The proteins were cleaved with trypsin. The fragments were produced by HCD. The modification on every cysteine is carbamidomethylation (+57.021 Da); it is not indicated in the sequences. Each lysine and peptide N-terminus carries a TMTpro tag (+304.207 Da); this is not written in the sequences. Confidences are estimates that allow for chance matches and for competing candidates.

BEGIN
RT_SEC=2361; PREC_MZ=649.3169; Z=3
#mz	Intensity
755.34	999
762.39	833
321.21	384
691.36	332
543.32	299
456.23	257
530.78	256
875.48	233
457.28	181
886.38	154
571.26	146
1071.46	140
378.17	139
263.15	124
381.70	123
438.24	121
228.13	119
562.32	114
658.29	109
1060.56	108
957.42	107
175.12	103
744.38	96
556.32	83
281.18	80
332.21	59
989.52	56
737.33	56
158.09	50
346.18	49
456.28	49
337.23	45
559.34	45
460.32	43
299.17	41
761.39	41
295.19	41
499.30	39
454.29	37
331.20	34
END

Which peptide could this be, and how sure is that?
AADEALNAMPSN[Deamidated]GSHR
ID confidence: firm, 99%
Competing matches: n/a

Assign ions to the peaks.
158.09: y1-NH3
175.12: y1
228.13: internal LN
299.17: internal ALN
378.17: y7²⁺
456.23: y4
562.32: b3
571.26: y5
658.29: y6
691.36: b4
737.33: y7-H2O
744.38: b5-H2O
755.34: y7
762.39: b5
875.48: b6
886.38: y8
957.42: y9
989.52: b7
1060.56: b8
1071.46: y10

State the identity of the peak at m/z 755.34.
You are looking at y7 at m/z 755.34, which corresponds to the last 7 residues (PSNGSHR), charge 1+.